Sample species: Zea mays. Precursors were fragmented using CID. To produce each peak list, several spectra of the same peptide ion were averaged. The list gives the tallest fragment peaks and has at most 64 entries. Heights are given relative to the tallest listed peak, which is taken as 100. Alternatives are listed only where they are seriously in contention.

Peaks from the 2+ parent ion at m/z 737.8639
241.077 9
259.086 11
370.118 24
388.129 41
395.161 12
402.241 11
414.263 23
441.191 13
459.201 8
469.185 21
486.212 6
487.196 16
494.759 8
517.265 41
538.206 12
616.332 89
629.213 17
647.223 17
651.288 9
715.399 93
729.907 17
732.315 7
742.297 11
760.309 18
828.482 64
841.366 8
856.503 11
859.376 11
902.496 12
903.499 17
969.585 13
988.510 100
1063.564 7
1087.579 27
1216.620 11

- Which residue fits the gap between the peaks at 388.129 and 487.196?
  A gap of 99.067 fits valine (V), residue mass 99.068.

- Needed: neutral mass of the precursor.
  Result 1473.713 Da; calc: (m/z − 1.00728) × 2.

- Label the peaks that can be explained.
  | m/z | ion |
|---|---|
| 402.241 | y3+ |
| 517.265 | y4+ |
| 616.332 | y5+ |
| 715.399 | y6+ |
| 828.482 | y7+ |
| 988.510 | y8+ |
| 494.759 | y8++ |
| 1087.579 | y9+ |
| 1216.620 | y10+ |
| 259.086 | b2+ |
| 388.129 | b3+ |
| 487.196 | b4+ |
| 647.223 | b5+ |
| 760.309 | b6+ |
| 859.376 | b7+ |
| 241.077 | b2-H2O+ |
| 370.118 | b3-H2O+ |
| 469.185 | b4-H2O+ |
| 629.213 | b5-H2O+ |
| 742.297 | b6-H2O+ |
| 841.366 | b7-H2O+ |
| 459.201 | a4+ |
| 732.315 | a6+ |

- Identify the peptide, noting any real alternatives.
  EEEVC[Carbamidomethyl]LVVDNLR
Probability: 99%

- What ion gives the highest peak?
  The peak at m/z 988.510 belongs to y8+, i.e. the last 8 residues (CLVVDNLR), charge 1+.

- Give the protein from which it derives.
  Cytochrome P450 71C3 (CYP71C3, P93703), residues 176 to 187.